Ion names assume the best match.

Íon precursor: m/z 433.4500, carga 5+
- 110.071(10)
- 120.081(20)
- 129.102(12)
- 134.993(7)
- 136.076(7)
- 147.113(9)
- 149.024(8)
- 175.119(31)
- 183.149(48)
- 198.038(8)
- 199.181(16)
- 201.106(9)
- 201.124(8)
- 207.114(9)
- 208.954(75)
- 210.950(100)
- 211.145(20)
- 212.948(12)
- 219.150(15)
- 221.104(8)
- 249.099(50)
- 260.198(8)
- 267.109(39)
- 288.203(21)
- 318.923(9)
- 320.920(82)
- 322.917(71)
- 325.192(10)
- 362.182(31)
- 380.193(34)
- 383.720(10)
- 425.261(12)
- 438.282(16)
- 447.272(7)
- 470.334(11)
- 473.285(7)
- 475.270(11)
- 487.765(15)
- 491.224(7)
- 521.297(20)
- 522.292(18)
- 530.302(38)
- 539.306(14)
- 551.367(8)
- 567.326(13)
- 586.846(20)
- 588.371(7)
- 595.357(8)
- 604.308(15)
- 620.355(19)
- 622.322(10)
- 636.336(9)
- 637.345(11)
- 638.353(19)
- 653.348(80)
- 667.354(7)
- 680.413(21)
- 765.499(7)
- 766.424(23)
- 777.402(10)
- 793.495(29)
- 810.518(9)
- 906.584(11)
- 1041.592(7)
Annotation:
175.119,y1 +R
288.203,y2 +I
425.261,y3 +H
539.306,y4 +N
653.348,y5 +N
766.424,y6 +L
383.720,y6^2
595.357,y15^3
267.109,b2 +EH
380.193,b3 +I
622.322,b5 +LE
530.302,b9^2
586.846,b10^2 +I
487.765,y8-17^2
249.099,b2-18
362.182,b3-18
475.270,b4-18
604.308,b5-18
1041.592,b9-18
521.297,b9-18^2
438.282,internal-LRPA
110.071,imm H
Assignment: EHILELRPAIQPLNNHIR
Est. probability: 99%
Molecular formula: C96H159N31O26 | Calculated mass: 2162.2073 Da | Error: +2.9 ppm | Protein's organism: Homo sapiens | Measured neutral mass: 2162.214 Da | Order not shown by the fragments: E1-H2, L4-E5, L6-A9, Q11-P12

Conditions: The origin of the sample is Homo sapiens. Proteins were cut into peptides with trypsin. Dissociation method: HCD.